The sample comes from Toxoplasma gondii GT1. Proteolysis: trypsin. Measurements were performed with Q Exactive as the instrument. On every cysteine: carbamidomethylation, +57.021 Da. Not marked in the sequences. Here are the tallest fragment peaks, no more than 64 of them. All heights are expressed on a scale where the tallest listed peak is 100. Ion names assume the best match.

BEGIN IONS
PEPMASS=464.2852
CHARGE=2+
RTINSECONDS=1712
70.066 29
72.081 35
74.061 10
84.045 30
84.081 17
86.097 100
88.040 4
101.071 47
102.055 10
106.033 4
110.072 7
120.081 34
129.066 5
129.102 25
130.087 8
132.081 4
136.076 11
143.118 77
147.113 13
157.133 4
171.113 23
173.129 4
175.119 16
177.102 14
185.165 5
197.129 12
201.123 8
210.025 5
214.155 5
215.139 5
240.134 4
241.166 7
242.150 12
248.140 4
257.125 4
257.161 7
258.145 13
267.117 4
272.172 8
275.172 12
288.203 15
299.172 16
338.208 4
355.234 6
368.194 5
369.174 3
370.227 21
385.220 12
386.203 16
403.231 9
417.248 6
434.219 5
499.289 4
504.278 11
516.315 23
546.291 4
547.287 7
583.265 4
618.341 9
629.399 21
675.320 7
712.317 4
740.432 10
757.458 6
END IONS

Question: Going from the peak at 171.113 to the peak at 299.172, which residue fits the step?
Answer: Spacing 128.059 -> glutamine (Q), residue mass 128.059.

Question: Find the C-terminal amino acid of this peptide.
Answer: Lysine (K)

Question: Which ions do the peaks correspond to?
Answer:
y1 147.113
y2 275.172
y3 403.231
y4 516.315
y5 629.399
y6 757.458
b2 171.113
b3 299.172
y1-H2O 129.102
y1-NH3 130.087
y2-H2O 257.161
y2-NH3 258.145
y3-H2O 385.220
y3-NH3 386.203
y4-NH3 499.289
y6-NH3 740.432
a2 143.118
LQ-CO internal 214.155
LQ internal 242.150
QQ internal 257.125
LQL internal 355.234
imm Q-NH3 84.045
imm K-NH3 84.081
imm L/I 86.097
imm Q 101.071

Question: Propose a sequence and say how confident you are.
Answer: GLQLLQQK (prob. 99%)

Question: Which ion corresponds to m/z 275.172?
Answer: m/z 275.172 is labelled y2, which refers to the last 2 residues (QK), charge 1+.